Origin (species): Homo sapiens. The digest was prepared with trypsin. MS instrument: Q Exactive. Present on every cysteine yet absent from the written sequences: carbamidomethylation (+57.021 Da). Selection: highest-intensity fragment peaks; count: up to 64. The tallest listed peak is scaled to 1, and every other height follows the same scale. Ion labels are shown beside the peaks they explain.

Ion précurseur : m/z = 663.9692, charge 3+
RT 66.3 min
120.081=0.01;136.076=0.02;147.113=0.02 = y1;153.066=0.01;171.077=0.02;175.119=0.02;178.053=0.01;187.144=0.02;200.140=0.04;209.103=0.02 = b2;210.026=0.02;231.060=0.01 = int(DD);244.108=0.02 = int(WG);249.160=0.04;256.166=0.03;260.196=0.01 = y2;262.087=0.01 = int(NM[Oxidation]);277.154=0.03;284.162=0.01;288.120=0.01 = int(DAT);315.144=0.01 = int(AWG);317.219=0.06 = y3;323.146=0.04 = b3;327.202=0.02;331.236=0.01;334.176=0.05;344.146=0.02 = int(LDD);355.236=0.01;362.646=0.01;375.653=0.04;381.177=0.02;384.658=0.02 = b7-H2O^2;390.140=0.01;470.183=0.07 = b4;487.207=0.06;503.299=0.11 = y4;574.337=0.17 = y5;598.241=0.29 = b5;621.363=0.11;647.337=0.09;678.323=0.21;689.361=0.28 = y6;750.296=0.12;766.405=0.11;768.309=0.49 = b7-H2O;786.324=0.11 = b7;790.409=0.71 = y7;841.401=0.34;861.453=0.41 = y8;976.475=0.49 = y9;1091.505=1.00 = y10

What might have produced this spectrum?
1. AHNM[Oxidation]QSTLDDATDAWGIK - 99%

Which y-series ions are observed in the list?
y1, y2, y3, y4, y5, y6, y7, y8, y9 and y10.

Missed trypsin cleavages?
Zero missed sites.

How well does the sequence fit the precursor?
Calculated m/z: 663.9705; error: -2.0 ppm.